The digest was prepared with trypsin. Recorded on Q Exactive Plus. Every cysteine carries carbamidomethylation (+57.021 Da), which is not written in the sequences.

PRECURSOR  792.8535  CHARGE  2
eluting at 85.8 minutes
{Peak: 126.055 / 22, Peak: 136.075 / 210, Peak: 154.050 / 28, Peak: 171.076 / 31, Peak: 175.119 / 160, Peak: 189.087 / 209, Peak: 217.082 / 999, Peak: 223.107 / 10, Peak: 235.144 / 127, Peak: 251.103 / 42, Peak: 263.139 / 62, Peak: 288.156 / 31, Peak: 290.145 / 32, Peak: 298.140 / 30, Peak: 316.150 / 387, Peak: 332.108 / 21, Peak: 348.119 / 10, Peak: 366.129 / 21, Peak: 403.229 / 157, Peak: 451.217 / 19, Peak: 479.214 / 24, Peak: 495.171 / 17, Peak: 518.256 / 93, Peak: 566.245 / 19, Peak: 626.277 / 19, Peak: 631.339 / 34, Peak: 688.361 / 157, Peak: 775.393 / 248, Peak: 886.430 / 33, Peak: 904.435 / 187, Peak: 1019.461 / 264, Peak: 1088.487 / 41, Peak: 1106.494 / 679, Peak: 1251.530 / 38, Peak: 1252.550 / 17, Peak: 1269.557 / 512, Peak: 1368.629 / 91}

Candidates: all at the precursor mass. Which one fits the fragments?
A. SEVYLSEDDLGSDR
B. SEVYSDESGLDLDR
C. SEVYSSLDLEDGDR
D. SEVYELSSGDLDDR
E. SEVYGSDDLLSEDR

Option B. For the b and y ions, the match counts are 8 for A, 16 for B, 10 for C, 9 for D and 8 for E.

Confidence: high
Peak annotations: {"175.119": "y1 +R", "290.145": "y2 +D", "403.229": "y3 +L", "518.256": "y4 +D", "631.339": "y5 +L", "688.361": "y6 +G", "775.393": "y7 +S", "904.435": "y8 +E", "1019.461": "y9 +D", "1106.494": "y10 +S", "1269.557": "y11 +Y", "1368.629": "y12 +V", "217.082": "b2 +SE", "316.150": "b3 +V", "479.214": "b4 +Y", "566.245": "b5 +S", "886.430": "y8-H2O", "1088.487": "y10-H2O", "626.277": "y11-H2O²⁺", "298.140": "b3-H2O", "189.087": "a2", "288.156": "a3", "451.217": "a4", "223.107": "int YS-CO", "235.144": "int VY-CO", "251.103": "int YS", "263.139": "int VY", "332.108": "int SDE", "348.119": "int YSD-H2O", "366.129": "int YSD", "495.171": "int YSDE", "136.075": "Y immonium"}